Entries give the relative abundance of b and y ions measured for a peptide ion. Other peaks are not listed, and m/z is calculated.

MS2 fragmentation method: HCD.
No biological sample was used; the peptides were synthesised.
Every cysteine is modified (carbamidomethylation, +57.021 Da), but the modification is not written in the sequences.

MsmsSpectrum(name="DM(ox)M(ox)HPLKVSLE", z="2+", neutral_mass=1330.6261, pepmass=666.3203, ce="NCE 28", productMz=[148.060,261.145,263.070,348.177,410.105,443.202,447.245,461.771,492.736,535.289,536.252,547.164,575.340,592.794,608.807,688.424,757.301,785.477,885.396,922.536,984.464,1069.571,1071.496], relInt=[47,66,31,23,21,12,11,13,30,25,40,54,26,69,28,7,33,100,30,21,25,6,14], annotation=["y1","y2","b2","y3","b3","b7^2","y4","y8^2","b8^2","y9^2","b9^2","b4","y5","b10^2","y10^2","y6","b6","y7","b7","y8","b8","y9","b9"])

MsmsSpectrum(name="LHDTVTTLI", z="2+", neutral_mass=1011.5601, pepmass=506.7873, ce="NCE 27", productMz=[132.102,245.186,251.150,346.234,366.177,384.698,441.240,467.225,566.293,667.341,762.424,768.389,881.473], relInt=[76,42,9,3,7,3,3,11,39,18,4,100,41], annotation=["y1","y2","b2","y3","b3","b7^2","b8^2","b4","b5","b6","y7","b7","b8"])

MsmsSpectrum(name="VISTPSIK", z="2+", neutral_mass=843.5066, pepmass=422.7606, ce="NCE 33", productMz=[147.113,213.160,260.197,347.229,444.282,545.329,632.361,745.445], relInt=[19,14,18,7,100,9,87,18], annotation=["y1","b2","y2","y3","y4","y5","y6","y7"])

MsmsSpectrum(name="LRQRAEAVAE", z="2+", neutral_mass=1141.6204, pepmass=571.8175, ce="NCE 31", productMz=[148.060,219.098,270.192,313.198,318.166,377.720,398.251,413.238,462.772,498.291,515.275,825.469,873.442], relInt=[26,70,13,4,7,74,4,24,67,100,7,4,18], annotation=["y1","y2","b2","b5^2","y3","b6^2","b3","b7^2","b8^2","b9^2","y9^2","b7","y8"])